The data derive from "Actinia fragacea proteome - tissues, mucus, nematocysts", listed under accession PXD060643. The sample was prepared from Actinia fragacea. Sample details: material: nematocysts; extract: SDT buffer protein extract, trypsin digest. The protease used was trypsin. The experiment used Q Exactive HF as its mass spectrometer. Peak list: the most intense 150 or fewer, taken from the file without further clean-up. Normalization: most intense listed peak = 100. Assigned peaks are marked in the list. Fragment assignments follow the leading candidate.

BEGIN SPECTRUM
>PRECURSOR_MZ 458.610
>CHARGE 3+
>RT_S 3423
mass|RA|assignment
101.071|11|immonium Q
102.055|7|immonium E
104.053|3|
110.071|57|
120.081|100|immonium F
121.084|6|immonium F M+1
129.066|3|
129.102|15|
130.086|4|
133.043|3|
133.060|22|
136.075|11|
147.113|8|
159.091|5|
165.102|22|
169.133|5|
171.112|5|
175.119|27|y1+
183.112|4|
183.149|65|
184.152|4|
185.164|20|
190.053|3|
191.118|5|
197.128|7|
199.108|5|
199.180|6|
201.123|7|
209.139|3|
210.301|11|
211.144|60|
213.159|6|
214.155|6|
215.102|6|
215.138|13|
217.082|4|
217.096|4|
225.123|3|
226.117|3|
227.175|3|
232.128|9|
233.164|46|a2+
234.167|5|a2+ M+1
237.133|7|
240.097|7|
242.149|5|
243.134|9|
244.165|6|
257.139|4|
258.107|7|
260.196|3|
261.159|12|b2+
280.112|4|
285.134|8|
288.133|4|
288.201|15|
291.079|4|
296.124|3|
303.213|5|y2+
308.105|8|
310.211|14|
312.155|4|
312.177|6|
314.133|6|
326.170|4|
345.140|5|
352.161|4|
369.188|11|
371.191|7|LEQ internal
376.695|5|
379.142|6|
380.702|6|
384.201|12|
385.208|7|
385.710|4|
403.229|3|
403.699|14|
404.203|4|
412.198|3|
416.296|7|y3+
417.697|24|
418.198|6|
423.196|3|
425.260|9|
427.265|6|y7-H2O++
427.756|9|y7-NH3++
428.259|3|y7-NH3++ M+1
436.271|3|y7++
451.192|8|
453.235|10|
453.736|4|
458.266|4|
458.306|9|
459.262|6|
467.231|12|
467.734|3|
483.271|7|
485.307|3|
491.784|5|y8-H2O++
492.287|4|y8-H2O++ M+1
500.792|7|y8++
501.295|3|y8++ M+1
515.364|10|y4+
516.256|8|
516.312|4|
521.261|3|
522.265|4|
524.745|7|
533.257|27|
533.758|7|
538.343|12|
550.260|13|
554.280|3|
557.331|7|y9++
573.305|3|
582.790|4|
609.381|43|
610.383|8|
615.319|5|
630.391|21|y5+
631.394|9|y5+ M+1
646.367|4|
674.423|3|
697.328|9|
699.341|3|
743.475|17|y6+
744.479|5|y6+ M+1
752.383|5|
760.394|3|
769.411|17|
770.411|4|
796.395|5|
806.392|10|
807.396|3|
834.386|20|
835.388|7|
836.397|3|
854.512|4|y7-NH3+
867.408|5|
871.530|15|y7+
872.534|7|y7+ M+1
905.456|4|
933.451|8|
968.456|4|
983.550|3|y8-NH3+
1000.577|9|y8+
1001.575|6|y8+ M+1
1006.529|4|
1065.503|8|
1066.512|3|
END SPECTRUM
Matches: {"LFLEQIDVIKR": "99%"}
Modified residues: none; Chemical formula: C64H108N16O17; Explained intensity: 28%; Source protein: Dipeptidase (LOC116300617, A0A6P8IF81); Precursor neutral mass: 1372.808 Da; Stretches of unproven order: L1-F2